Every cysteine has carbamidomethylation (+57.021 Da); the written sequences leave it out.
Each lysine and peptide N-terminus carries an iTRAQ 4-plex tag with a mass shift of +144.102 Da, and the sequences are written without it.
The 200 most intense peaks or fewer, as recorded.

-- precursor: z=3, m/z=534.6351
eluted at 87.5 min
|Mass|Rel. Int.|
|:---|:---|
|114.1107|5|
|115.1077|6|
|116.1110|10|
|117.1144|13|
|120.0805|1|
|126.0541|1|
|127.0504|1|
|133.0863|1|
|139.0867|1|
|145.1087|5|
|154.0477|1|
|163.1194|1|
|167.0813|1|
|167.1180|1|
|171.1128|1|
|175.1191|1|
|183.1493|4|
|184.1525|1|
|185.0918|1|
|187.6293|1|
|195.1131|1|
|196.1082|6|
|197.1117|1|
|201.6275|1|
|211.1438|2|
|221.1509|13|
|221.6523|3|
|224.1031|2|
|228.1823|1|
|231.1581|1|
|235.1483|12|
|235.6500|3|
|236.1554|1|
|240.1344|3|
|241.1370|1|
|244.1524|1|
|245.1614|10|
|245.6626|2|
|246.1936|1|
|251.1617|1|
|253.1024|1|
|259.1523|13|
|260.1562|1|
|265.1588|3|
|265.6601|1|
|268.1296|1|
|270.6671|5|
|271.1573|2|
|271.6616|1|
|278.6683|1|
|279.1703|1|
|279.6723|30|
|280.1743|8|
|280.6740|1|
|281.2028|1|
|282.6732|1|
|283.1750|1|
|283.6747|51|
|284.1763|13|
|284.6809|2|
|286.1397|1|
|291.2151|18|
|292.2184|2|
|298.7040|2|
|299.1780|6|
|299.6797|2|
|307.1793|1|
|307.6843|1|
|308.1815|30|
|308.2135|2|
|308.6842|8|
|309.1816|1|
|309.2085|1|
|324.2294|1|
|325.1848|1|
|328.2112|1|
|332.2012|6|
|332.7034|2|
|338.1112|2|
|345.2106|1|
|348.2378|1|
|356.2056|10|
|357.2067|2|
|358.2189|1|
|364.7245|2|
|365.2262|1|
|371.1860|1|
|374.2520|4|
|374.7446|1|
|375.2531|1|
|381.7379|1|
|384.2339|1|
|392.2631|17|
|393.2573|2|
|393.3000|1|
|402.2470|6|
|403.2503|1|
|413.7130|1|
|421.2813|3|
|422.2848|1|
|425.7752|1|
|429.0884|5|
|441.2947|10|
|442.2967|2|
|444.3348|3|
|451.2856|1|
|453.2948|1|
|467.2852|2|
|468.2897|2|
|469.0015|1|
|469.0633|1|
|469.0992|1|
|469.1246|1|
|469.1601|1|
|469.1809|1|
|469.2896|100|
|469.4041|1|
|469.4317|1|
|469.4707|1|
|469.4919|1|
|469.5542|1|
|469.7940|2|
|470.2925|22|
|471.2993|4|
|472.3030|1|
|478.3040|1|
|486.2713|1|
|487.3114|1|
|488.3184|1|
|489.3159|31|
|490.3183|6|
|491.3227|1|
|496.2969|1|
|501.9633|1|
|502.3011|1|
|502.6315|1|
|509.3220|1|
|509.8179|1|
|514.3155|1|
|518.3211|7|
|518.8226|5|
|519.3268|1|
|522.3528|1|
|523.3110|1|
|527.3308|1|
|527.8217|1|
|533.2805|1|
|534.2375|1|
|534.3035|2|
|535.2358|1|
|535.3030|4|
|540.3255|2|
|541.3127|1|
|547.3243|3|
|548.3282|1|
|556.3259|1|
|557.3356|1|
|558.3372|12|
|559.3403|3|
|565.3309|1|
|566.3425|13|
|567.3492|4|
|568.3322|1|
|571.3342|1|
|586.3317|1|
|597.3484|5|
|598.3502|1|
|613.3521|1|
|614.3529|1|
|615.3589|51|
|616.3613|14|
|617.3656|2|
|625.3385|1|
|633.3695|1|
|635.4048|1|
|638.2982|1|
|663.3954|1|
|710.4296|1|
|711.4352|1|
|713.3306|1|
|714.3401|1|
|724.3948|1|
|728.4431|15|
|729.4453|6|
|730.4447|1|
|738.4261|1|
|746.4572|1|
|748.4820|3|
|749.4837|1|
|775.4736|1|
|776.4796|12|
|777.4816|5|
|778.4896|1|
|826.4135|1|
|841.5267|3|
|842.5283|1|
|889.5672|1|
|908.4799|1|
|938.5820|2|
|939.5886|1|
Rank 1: NPLPPILGS(+79.97)PTK 0.99
Modifications: phosphorylation on S9
Chemical formula: C65[13C]6H121N16[15N]2O21P
Precursor error: +0.1 ppm
Bond coverage: 10 of 11
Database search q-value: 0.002
Species: Homo sapiens
Order not fixed by the main ion series: G8-S9
Matched peaks: 469.29 -> b3, 615.36 -> y5-98, 489.32 -> y3, 279.67 -> y4-98^2+, 308.18 -> y5-98^2+, 291.22 -> y1, 392.26 -> y2, 728.44 -> y6-98, 616.36 -> y5-98 isotope, 259.15 -> b1, 117.11 -> reporter, 566.34 -> b4, 558.34 -> y4-98, 776.48 -> b6, 356.21 -> b2, 245.16 -> y3^2+, 116.11 -> reporter, 441.29 -> a3, 308.68 -> y5-98^2+ isotope, 280.17 -> y4-98^2+ isotope, 518.32 -> y9-98^2+, 115.11 -> reporter, 490.32 -> y3 isotope, 729.45 -> y6-98 isotope, 777.48 -> b6 isotope, 114.11 -> reporter, 145.11 -> intact tag, 518.82 -> y9-98^2+ isotope, 471.30 -> y3-18, 183.15 -> int PL-28, 567.35 -> b4 isotope, 374.25 -> y2-18, 421.28 -> int LPPI, 559.34 -> y4-98 isotope, 748.48 -> a6, 841.53 -> y7-98, 245.66 -> y3^2+ isotope, 211.14 -> int PL, 617.37 -> y5-98 2nd isotope, 338.11 -> int LGS(+79.97), 364.72 -> y6-98^2+, 442.30 -> a3 isotope, 938.58 -> y8-98, 292.22 -> y1 isotope, 357.21 -> b2 isotope, 236.16 -> y3-18^2+, 171.11 -> int LG, 519.33 -> y9-98^2+ 2nd isotope, 713.33 -> y5, 260.16 -> b1 isotope, 778.49 -> b6 2nd isotope, 231.16 -> a1, 280.67 -> y4-98^2+ 2nd isotope, 309.18 -> y5-98^2+ 2nd isotope, 195.11 -> int PP, 663.40 -> b5, 842.53 -> y7-98 isotope, 491.32 -> y3 2nd isotope, 749.48 -> a6 isotope, 826.41 -> y6, 375.25 -> y2-18 isotope, 324.23 -> int PIL, 730.44 -> y6-98 2nd isotope, 478.30 -> int PPILG, 422.28 -> int LPPI isotope, 413.71 -> y6^2+, 328.21 -> a2, 939.59 -> y8-98 isotope, 638.30 -> y4-18, 167.12 -> int PP-28, 635.40 -> a5, 472.30 -> y3-18 isotope, 365.23 -> y6-98^2+ isotope, 187.63 -> y2-18^2+, 889.57 -> b7, 184.15 -> int PL-28 isotope, 714.34 -> y5 isotope

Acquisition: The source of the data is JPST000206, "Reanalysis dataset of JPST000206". The sample under study is from Homo sapiens. Sample details: strain: HCT116; material: cells; extract: IMAC phosphopeptide enrichment; itraq mix: metastatic clone (116, 117) and non-metastatic parent clone (114, 115). The digesting enzyme was trypsin. Tandem mass spectra were obtained on LTQ Orbitrap Velos.